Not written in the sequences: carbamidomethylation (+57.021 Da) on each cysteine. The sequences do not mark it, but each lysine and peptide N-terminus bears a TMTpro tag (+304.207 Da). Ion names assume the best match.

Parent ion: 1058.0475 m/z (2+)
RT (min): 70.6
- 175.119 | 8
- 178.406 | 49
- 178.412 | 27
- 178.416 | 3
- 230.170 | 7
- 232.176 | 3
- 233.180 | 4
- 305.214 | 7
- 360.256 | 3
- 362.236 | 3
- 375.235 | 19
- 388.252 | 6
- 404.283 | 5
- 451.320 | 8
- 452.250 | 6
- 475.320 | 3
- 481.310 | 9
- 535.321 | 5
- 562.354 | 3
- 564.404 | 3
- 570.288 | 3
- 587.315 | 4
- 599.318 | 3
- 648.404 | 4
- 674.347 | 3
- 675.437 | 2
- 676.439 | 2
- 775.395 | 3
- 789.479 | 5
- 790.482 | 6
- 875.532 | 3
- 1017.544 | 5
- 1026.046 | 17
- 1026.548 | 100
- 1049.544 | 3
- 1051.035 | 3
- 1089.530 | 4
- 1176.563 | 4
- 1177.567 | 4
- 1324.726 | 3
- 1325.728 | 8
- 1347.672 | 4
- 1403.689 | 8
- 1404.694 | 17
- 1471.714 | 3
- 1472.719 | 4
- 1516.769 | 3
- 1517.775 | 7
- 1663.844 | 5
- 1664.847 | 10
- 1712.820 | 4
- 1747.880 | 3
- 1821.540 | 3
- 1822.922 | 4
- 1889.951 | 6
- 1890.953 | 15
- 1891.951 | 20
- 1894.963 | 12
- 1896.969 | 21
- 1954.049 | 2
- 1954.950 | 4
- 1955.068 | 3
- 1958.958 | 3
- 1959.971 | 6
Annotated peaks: 175.119 is y1, 305.214 is tag ion, 375.235 is y3, 452.250 is b1, 535.321 is b2-CH4SO, 570.288 is y5-NH3, 587.315 is y5, 599.318 is b2, 648.404 is b3-CH4SO, 674.347 is y6, 775.395 is y7, 875.532 is b6-CH4SO, 1026.046 is precursor-CH4SO++, 1089.530 is y9, 1176.563 is y10, 1177.567 is y10 iso1, 1403.689 is y13, 1516.769 is y14, 1663.844 is y15
First choice: M(+15.99)FIGGLSWQTSPDSLR [99%]
Mods: oxidation on M1
Chemical formula: C88[13C]7H148N22[15N]2O28S
Calculated mass: 2114.0791 Da
Precursor mass error: +0.6 ppm
Backbone bonds with an ion: 10 of 15
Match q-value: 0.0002
Order not shown by the fragments: G4-L6, W8-Q9, P12-D13, S14-L15

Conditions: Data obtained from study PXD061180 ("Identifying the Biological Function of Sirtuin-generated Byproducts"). The analysed material came from Homo sapiens. Sample conditions: strain: HCT116; material: cell lysate; extract: soluble fraction after 48-58 °C heat gradient; multiplexed treatments: water control, O-acetyl-ADP-ribose, ADP-ribose, nicotinamide, NAD, AMP (1 mM each). Enzyme used for proteolysis: trypsin. The spectra come from Orbitrap Fusion Lumos, and fragmentation was by HCD.